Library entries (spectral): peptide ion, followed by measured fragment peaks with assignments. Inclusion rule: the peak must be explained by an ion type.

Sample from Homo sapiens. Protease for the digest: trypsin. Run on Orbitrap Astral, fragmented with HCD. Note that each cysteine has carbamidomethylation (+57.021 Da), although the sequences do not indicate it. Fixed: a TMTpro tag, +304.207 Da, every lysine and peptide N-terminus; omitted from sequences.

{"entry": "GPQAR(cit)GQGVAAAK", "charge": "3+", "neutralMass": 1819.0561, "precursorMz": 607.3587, "productMz": [157.097, 158.093, 186.086, 228.135, 243.108, 285.155, 286.151, 297.155, 362.239, 399.724, 428.233, 451.319, 492.262, 500.780, 520.773, 522.356, 529.288, 559.355, 587.346, 593.392, 630.387, 658.384, 664.430, 763.494, 798.444, 820.523, 855.462, 872.490, 1040.547], "i": [11, 15, 25, 12, 27, 11, 8, 12, 32, 14, 16, 64, 9, 13, 58, 100, 24, 10, 45, 56, 13, 70, 90, 11, 21, 13, 19, 10, 13], "label": ["internal-GV", "internal-GQ-CO", "internal-GQ", "internal-GVA", "internal-GQG", "internal-QGV", "internal-AR(cit)G", "internal-PQA", "b1", "b5-NH3^2", "b6-NH3^2", "y1", "b7-NH3^2", "b7^2", "b8-NH3^2", "y2", "b8^2", "a3", "b3", "y3", "a4", "b4", "y4", "y5", "b5-NH3", "y6", "b6-NH3", "b6", "b8-NH3"]}
Confidence: 90%

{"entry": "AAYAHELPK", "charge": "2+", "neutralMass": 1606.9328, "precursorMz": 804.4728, "productMz": [110.071, 305.214, 338.144, 348.256, 376.250, 409.726, 447.288, 451.321, 474.245, 548.371, 610.350, 653.393, 661.453, 681.387, 790.453, 790.501, 795.463, 818.448, 919.497, 927.560, 947.491, 1032.576, 1060.570], "i": [9, 14, 7, 11, 29, 7, 12, 19, 5, 100, 27, 9, 8, 44, 16, 20, 5, 18, 16, 5, 33, 7, 39], "label": ["H immonium", "intact tag", "internal-AHE", "a1", "b1", "b5^2", "b2", "y1", "b6^2", "y2", "b3", "a4", "y3", "b4", "a5", "y4", "precursor-H2O^2", "b5", "a6", "y5", "b6", "a7", "b7"]}
Confidence: 99%